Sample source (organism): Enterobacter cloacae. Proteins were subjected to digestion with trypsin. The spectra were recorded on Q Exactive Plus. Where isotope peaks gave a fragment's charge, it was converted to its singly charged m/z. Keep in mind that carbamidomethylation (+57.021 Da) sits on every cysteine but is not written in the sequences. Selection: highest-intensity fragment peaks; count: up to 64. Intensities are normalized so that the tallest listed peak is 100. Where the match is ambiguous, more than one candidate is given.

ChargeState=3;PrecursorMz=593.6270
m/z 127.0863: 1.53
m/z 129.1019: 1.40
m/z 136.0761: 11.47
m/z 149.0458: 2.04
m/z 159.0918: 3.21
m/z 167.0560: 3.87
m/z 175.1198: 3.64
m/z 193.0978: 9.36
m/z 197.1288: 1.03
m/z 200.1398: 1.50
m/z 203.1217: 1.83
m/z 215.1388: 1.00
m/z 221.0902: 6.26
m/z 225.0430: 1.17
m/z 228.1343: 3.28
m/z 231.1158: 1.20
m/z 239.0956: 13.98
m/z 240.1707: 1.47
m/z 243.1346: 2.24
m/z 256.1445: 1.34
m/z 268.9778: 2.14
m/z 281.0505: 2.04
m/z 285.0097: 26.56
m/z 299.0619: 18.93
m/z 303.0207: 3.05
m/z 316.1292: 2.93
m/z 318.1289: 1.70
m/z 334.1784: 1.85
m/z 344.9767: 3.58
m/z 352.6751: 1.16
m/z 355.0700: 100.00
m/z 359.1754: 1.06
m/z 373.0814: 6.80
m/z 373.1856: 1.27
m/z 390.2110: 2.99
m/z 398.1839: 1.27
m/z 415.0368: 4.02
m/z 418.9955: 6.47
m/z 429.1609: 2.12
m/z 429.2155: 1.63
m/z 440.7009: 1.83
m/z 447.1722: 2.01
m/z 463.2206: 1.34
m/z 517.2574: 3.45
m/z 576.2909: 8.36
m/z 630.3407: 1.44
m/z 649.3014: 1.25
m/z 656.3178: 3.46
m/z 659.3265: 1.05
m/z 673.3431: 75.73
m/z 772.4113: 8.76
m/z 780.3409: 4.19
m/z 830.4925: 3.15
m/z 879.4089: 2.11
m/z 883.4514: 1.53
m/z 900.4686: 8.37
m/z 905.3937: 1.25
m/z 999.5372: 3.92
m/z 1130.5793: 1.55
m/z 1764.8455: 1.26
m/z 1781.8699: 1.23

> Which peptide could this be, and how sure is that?
GYIEWMVQVPWNTR
Confidence in the match: secure

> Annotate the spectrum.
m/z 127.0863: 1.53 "?"
m/z 129.1019: 1.40 "?"
m/z 136.0761: 11.47 "imm(Y)"
m/z 149.0458: 2.04 "?"
m/z 159.0918: 3.21 "imm(W)"
m/z 167.0560: 3.87 "?"
m/z 175.1198: 3.64 "y_1"
m/z 193.0978: 9.36 "a_2"
m/z 197.1288: 1.03 "?"
m/z 200.1398: 1.50 "?"
m/z 203.1217: 1.83 "?"
m/z 215.1388: 1.00 "?"
m/z 221.0902: 6.26 "b_2"
m/z 225.0430: 1.17 "?"
m/z 228.1343: 3.28 "?"
m/z 231.1158: 1.20 "?"
m/z 239.0956: 13.98 "?"
m/z 240.1707: 1.47 "?"
m/z 243.1346: 2.24 "?"
m/z 256.1445: 1.34 "?"
m/z 268.9778: 2.14 "?"
m/z 281.0505: 2.04 "?"
m/z 285.0097: 26.56 "?"
m/z 299.0619: 18.93 "?"
m/z 303.0207: 3.05 "?"
m/z 316.1292: 2.93 "?"
m/z 318.1289: 1.70 "?"
m/z 334.1784: 1.85 "b_3"
m/z 344.9767: 3.58 "?"
m/z 352.6751: 1.16 "?"
m/z 355.0700: 100.00 "?"
m/z 359.1754: 1.06 "internal MVQ"
m/z 373.0814: 6.80 "?"
m/z 373.1856: 1.27 "y_3-NH3"
m/z 390.2110: 2.99 "y_3"
m/z 398.1839: 1.27 "internal PWN"
m/z 415.0368: 4.02 "?"
m/z 418.9955: 6.47 "?"
m/z 429.1609: 2.12 "internal EWM-H2O"
m/z 429.2155: 1.63 "internal IEW"
m/z 440.7009: 1.83 "?"
m/z 447.1722: 2.01 "internal EWM"
m/z 463.2206: 1.34 "b_4"
m/z 517.2574: 3.45 "?"
m/z 576.2909: 8.36 "y_4"
m/z 630.3407: 1.44 "?"
m/z 649.3014: 1.25 "b_5"
m/z 656.3178: 3.46 "y_5-NH3"
m/z 659.3265: 1.05 "?"
m/z 673.3431: 75.73 "y_5"
m/z 772.4113: 8.76 "y_6"
m/z 780.3409: 4.19 "b_6"
m/z 830.4925: 3.15 "?"
m/z 879.4089: 2.11 "b_7"
m/z 883.4514: 1.53 "y_7-NH3"
m/z 900.4686: 8.37 "y_7"
m/z 905.3937: 1.25 "?"
m/z 999.5372: 3.92 "y_8"
m/z 1130.5793: 1.55 "y_9"
m/z 1764.8455: 1.26 "?"
m/z 1781.8699: 1.23 "?"

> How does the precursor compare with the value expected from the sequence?
m/z calculated: 593.6276. Resulting error: -1.0 ppm.

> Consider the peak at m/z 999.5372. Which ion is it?
m/z 999.5372 = y_8; the last 8 residues (VQVPWNTR), charge 1+.